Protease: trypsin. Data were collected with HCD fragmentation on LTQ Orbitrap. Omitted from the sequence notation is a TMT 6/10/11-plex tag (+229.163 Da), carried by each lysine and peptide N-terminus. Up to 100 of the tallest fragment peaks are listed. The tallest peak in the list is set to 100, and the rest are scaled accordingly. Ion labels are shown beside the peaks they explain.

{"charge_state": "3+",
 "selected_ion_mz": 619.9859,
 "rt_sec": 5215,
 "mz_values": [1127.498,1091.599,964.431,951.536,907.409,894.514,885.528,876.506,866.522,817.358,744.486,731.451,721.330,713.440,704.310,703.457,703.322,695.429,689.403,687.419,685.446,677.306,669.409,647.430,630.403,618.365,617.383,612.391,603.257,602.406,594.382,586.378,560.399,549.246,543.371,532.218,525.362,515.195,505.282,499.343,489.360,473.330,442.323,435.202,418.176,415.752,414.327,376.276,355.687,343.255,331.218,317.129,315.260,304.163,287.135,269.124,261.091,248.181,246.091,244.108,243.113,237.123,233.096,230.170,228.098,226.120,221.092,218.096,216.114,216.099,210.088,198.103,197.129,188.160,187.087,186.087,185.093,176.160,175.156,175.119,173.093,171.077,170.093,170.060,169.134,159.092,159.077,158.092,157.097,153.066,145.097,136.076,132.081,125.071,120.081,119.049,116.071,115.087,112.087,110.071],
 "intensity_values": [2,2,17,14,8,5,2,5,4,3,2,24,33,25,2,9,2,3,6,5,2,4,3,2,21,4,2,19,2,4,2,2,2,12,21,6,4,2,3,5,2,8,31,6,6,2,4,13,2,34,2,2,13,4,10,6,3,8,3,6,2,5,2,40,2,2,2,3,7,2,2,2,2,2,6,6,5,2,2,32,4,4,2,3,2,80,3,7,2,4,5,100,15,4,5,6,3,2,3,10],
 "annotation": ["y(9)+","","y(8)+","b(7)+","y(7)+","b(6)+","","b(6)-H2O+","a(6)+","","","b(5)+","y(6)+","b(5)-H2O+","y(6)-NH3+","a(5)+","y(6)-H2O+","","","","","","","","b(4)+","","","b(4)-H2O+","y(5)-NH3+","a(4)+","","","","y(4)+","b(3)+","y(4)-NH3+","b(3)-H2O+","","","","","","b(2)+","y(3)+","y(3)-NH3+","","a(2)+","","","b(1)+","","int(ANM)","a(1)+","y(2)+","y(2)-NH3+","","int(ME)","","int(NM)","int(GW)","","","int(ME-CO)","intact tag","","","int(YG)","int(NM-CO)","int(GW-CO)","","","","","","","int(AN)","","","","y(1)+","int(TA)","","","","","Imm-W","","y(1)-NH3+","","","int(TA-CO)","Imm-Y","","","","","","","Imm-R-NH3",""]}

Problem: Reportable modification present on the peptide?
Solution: None.

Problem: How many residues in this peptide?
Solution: Length: 14 residues.

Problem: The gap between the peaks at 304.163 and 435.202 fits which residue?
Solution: Peak-to-peak difference 131.039; matches methionine (M), residue mass 131.040.

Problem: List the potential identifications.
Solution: IVTSTYGWTANMER (99%)